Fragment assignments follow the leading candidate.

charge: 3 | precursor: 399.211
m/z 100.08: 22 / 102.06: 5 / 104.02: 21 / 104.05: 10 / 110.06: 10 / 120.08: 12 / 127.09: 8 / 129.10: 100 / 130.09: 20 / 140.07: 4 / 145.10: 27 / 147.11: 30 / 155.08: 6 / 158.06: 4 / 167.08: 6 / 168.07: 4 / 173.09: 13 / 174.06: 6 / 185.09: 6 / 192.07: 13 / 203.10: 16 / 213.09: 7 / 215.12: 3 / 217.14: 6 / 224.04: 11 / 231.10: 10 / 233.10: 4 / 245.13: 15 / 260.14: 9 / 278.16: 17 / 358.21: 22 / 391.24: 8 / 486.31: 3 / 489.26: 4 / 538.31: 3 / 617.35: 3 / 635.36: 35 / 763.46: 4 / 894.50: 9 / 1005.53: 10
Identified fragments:
129.10 → y1-H2O
635.36 → y5
147.11 → y1
145.10 → a2
358.21 → internal PFL
130.09 → y1-NH3
278.16 → y2
173.09 → b2
120.08 → F immonium
1005.53 → y8-H2O
104.05 → M immonium
894.50 → y7
260.14 → y2-H2O
391.24 → y3
155.08 → b2-H2O
102.06 → E immonium
489.26 → internal PFLM
763.46 → y6
538.31 → y4
486.31 → internal KPFL
Proposed peptides:
1) ATEMKPFLMK	0.99
Monoisotopic mass: 1194.6141 Da
Matched intensity: 66%
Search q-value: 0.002
Species: Bacillus subtilis
Observed mass: 1194.611 Da
Order not shown by the fragments: A1-T2

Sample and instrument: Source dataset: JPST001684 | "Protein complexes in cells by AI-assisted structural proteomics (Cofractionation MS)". Source organism: Bacillus subtilis subsp. subtilis str. 168. Recorded for this sample: strain: 168. The proteins had been digested by trypsin. MS/MS acquired on Q Exactive.